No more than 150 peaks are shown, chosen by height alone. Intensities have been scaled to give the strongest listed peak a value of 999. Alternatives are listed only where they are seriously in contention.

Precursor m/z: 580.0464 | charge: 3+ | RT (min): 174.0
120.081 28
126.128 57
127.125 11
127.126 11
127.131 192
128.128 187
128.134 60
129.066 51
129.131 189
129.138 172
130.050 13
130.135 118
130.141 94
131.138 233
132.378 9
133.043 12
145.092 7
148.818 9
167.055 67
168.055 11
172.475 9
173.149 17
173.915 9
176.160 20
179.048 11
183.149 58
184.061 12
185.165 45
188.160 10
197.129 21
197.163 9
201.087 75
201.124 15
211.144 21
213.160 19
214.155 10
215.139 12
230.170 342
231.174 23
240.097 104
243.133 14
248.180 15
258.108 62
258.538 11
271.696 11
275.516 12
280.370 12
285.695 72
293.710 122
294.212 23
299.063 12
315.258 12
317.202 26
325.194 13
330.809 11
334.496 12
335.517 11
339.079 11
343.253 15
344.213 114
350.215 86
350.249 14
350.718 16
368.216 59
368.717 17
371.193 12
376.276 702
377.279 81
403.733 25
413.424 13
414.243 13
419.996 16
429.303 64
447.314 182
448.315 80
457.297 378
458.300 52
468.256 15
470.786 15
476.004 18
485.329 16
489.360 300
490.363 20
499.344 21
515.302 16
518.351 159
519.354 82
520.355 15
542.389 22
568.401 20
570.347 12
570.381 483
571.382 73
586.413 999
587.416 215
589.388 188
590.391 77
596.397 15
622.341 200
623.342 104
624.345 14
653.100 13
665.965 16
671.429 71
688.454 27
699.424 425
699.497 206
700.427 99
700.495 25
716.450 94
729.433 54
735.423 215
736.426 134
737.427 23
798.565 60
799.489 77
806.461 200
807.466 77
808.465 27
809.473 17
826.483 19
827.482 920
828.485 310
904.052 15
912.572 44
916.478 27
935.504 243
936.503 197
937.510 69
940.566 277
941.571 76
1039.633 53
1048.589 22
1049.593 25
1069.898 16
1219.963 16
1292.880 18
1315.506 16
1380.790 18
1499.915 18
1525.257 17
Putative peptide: (tmt)-NLLEQIVLPLK(tmt)
Posterior probability: 0.99
Also possible: n/a
Molecular formula: C76[13C]8H146N16[15N]2O20; Intensity explained: 69%; Backbone bonds with an ion: 10 of 10; Protein's organism: Homo sapiens; Residues the ladder does not order: none
Fragment assignments:
reporter	126.128
reporter	127.125
reporter	127.126
reporter	127.131
reporter	128.128
reporter	128.134
reporter	129.131
reporter	129.138
reporter	130.135
reporter	130.141
reporter	131.138
internal LP-CO	183.149
internal IV-CO	185.165
internal LP	211.144
internal IV	213.160
internal LE-CO	215.139
intact tag	230.170
intact tag isotope	231.174
internal EQ-H2O	240.097
internal LE	243.133
internal EQ	258.108
y3++	293.710
y3++ isotope	294.212
b1	344.213
y4++	350.249
internal LEQ	371.193
y1	376.276
y1 isotope	377.279
a2	429.303
b2	457.297
b2 isotope	458.300
y2	489.360
y2 isotope	490.363
a3	542.389
y3-H2O	568.401
b3	570.381
b3 isotope	571.382
y3	586.413
y3 isotope	587.416
a4	671.429
b4	699.424
y4	699.497
b4 isotope	700.427
y4 isotope	700.495
y5	798.565
a5	799.489
b5	827.482
b5 isotope	828.485
a6	912.572
b6	940.566
b6 isotope	941.571
b7	1039.633
Likely also present: (tmt)-SFSALAELVAAAK(tmt), charge 3, m/z 579.35; its peaks: y2 447.314, y3 518.351, y4 589.388, b4 622.341, y5 688.454, b5 735.423, b6 806.461, b7 935.504, b8 1048.589

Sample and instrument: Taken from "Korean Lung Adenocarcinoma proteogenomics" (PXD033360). organism=Homo sapiens. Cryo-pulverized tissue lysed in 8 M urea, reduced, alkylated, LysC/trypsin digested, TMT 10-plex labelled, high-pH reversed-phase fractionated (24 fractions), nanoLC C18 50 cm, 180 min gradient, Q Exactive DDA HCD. Conditions of this sample: material: lung tissue; clinical group: never-smoker lung adenocarcinoma without EGFR or ALK alteration; extract: tryptic peptides, high-pH reversed-phase fraction, global proteome; fraction: 3. Proteolysis: trypsin. Acquisition: HCD on Q Exactive.